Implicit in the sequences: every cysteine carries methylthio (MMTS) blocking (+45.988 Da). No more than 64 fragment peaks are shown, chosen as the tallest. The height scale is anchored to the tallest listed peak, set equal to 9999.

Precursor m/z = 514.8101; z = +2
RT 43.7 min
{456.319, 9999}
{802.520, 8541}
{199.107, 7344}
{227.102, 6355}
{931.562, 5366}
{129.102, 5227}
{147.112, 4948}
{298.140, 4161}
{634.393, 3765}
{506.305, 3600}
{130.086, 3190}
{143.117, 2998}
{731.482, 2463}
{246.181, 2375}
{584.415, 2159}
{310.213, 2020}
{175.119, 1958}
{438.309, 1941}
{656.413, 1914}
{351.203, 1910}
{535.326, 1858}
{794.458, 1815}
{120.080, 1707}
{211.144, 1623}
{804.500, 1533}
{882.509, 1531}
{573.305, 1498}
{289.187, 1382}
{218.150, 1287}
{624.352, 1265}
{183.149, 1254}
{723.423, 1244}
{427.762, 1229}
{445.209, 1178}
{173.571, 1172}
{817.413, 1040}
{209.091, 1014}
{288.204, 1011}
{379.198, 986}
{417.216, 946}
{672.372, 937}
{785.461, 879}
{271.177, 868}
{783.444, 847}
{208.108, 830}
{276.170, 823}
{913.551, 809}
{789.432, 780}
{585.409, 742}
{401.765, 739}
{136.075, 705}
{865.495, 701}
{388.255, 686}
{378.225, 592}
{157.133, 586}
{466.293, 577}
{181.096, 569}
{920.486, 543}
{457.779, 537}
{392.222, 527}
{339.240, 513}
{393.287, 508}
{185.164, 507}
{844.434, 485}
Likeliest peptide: PEAFKPLVK, secure
Theoretical neutral mass: 1027.6066 Da; Bonds covered: 7 of 8; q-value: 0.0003; Organism: Mus musculus; Observed mass: 1027.606 Da; Peptide ends: one end was not made by the enzyme; Order not shown by the fragments: P6-L7
Assigned peaks: 120.08 -> immonium F; 129.10 -> y1-18; 130.09 -> y1-17; 147.11 -> y1; 183.15 -> int. PL-28; 199.11 -> a2; 209.09 -> b2-18; 211.14 -> int. PL; 227.10 -> b2; 246.18 -> y2; 276.17 -> int. FK; 298.14 -> b3; 310.21 -> int. PLV; 339.24 -> int. KPL; 392.22 -> b7^2; 401.77 -> y7^2; 417.22 -> a4; 438.31 -> y4-18; 445.21 -> b4; 456.32 -> y4; 457.78 -> y8-17^2; 506.31 -> p-17^2; 573.31 -> b5; 584.42 -> y5; 731.48 -> y6; 783.44 -> b7; 802.52 -> y7; 865.50 -> b8-17; 882.51 -> b8; 913.55 -> y8-18; 931.56 -> y8

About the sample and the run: Species of origin: Mus musculus. Sample details: material: lacrimal gland; strain: NOR/LtJ (NOD-derived); health: Sjögren's disease model (dry eye); time: 38 weeks of age; extract: urea lysate, S-Trap tryptic digest. Peptides were generated by digestion with trypsin. Peptides were fragmented with HCD and the spectra were recorded on Orbitrap Fusion ETD.